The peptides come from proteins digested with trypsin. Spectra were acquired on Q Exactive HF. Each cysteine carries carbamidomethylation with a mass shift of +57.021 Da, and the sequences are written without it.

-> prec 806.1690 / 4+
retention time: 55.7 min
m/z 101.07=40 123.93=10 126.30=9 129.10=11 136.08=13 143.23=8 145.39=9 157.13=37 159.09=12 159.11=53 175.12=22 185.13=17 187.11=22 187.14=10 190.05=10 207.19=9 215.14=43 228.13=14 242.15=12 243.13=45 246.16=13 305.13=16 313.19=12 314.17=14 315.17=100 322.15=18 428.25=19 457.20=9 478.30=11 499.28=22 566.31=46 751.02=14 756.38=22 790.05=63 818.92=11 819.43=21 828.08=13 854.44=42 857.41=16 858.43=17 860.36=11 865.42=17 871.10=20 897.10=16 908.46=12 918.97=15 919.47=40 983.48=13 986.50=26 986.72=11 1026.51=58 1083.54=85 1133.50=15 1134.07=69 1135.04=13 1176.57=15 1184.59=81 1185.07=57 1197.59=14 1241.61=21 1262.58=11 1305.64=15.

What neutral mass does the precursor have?
The neutral mass is 3220.647 Da, from (m/z − 1.00728) × 4.

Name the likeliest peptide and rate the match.
SVQLAIEITTNSQEAAAKHEAQRLEQEAR
Match probability: 0.99
Other contenders: none in contention

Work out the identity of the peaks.
101.07	imm Q
157.13	internal LA-CO
159.11	a2
175.12	y1
185.13	internal LA
187.11	b2
187.14	internal IT-CO
215.14	internal IT
228.13	internal VQ
242.15	internal QL
243.13	internal IE
246.16	y2
313.19	internal QLA
314.17	internal AIE
315.17	b3
428.25	b4
499.28	b5
756.38	y20+++
790.05	y21+++
818.92	y14++
854.44	y15++
908.46	y24+++
918.97	y16++
919.47	b18-H2O++
1026.51	y18++
1083.54	y19++
1134.07	y20++
1184.59	y21++
1305.64	y23++